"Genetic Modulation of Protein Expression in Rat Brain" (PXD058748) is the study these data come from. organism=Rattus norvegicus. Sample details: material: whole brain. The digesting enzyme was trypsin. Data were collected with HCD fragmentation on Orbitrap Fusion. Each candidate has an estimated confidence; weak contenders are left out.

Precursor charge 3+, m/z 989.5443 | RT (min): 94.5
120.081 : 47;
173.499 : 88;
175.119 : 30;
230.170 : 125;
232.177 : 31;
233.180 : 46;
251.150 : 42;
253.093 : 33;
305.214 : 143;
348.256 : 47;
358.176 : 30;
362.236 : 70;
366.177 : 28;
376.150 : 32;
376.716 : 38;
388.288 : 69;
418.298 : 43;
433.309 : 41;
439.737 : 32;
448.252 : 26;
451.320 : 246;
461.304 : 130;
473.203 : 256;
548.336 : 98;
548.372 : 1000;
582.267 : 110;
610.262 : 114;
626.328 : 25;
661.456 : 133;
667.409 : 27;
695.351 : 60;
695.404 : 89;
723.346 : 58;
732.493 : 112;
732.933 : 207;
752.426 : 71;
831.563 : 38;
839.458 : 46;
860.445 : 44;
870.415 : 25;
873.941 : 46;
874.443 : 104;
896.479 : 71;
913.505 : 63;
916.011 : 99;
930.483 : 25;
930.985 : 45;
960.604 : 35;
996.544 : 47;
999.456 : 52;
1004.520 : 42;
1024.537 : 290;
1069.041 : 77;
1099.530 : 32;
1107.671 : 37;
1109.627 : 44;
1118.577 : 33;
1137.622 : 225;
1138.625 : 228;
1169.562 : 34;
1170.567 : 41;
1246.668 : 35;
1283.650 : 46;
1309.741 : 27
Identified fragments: y1 at 451.320 | y2 at 548.372 | y3 at 661.456 | y4 at 732.493 | y5 at 831.563 | y6 at 960.604 | y7 at 1107.671 | b1 at 362.236 | b2 at 461.304 | b3 at 548.336 | b4 at 695.404 | b5 at 752.426 | b6 at 839.458 | b7 at 896.479 | b8 at 1024.537 | b9 at 1137.622 | b14^2+ at 873.941 | b15^2+ at 930.483 | a2 at 433.309 | a4 at 667.409 | a8 at 996.544 | a9 at 1109.627 | internal-HL at 251.150 | internal-DH at 253.093 | internal-PPY at 358.176 | internal-DHL at 366.177 | internal-PYD at 376.150 | internal-PPYD at 473.203 | internal-PPYDH at 610.262 | internal-PPYDHL at 723.346 | Imm-F at 120.081 | whole tag at 305.214 | b15^2+ M+1 at 930.985 | b9 M+1 at 1138.625
Candidate: [+304.2071]-GVSFGSGQLPPYDHLFEVALPK[+304.2071]
Reliability: 99%
Next best: none in contention
Elemental formula: C127[13C]14H214N28[15N]4O37
Theoretical neutral mass: 2965.6199 Da
Mass error: -3.0 ppm
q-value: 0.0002
Order not shown by the fragments: P10-H14